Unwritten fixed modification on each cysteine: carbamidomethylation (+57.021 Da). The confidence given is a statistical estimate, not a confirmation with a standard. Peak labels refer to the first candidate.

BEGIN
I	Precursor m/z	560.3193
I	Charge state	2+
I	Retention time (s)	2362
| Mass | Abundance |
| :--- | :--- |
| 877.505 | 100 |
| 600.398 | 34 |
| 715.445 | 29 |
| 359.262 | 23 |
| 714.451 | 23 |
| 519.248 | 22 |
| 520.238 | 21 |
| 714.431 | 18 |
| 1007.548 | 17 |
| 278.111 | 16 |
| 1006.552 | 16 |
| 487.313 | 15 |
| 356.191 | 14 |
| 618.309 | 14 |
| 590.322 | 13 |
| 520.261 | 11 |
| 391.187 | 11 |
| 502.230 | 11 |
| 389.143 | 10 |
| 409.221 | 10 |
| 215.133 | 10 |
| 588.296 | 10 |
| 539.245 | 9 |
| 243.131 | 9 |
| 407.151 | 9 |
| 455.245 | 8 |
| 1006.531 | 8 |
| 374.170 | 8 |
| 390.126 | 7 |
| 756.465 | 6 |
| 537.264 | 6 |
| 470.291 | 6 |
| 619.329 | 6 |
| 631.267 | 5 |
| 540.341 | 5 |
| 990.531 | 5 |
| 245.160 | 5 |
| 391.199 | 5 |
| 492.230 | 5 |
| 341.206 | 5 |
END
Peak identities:
m/z 215.133: a2
m/z 243.131: b2
m/z 278.111: internal YN
m/z 356.191: internal NLQ
m/z 359.262: y3
m/z 389.143: internal EYN-H2O
m/z 407.151: internal EYN
m/z 470.291: y4-NH3
m/z 487.313: y4
m/z 502.230: b4-H2O
m/z 519.248: internal YNLQ
m/z 520.238: b4
m/z 600.398: y5
m/z 714.451: y6
m/z 877.505: y7
m/z 1006.552: y8
m/z 1007.548: y8 iso1
Rank 1: LEYNLQVLK
Confidence: 98%
Mods: none | Theoretical neutral mass: 1118.6336 Da | Precursor error: -8.5 ppm | Explained intensity: 63% | Backbone bonds with an ion: 6 of 8 | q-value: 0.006 | Measured neutral mass: 1118.624 Da | Residues whose order the peaks leave open: V7-K9

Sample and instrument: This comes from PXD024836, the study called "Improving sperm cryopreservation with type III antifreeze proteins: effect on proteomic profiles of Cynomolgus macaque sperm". The sample: organism: Macaca fascicularis; material: sperm. The digestion used trypsin. Spectra were acquired on timsTOF Pro.